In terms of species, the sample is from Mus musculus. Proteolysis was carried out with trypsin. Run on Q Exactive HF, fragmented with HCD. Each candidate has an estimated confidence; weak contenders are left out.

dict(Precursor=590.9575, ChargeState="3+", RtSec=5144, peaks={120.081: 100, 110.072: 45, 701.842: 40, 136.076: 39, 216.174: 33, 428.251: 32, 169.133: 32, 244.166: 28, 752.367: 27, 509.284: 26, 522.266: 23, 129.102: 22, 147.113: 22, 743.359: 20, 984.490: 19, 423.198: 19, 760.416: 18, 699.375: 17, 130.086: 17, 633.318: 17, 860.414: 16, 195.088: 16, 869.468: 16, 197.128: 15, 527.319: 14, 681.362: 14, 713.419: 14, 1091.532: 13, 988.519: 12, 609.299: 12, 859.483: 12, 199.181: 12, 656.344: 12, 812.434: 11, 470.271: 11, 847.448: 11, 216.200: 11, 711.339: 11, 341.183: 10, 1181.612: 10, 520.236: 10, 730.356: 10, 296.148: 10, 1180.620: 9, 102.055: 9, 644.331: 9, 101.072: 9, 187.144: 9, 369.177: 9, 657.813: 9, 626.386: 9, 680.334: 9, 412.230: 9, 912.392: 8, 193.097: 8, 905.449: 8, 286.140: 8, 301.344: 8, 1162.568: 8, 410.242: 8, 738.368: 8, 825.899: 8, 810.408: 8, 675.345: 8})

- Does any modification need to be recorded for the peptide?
  No modification to report.

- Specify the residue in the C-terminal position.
  K, that is, lysine.

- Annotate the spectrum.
  147.113 (y1 +K), 760.416 (y5), 859.483 (y6 +V), 988.519 (y7 +E), 1091.532 (y8 +C), 1162.568 (y9 +A), 195.088 (b2 +HG), 423.198 (b4 +LD), 522.266 (b5 +V), 609.299 (b6 +S), 680.334 (b7 +A), 912.392 (b9 +CE), 657.813 (b12(2+) +VFR), 129.102 (y1-18), 130.086 (y1-17), 296.148 (b6-18(2+)), 286.140 (internal GLD), 102.055 (Imm-E), 110.072 (Imm-H), 120.081 (Imm-F), 136.076 (Imm-Y)

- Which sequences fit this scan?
  * HGLDVSACEVFRFYK - near certain, 99%
Probably mixed in: GPVREGDVLTLLESER (3+, m/z 590.65): 520.236 (y4), 633.318 (y5), 711.339 (b7), 810.408 (b8), 847.448 (y7)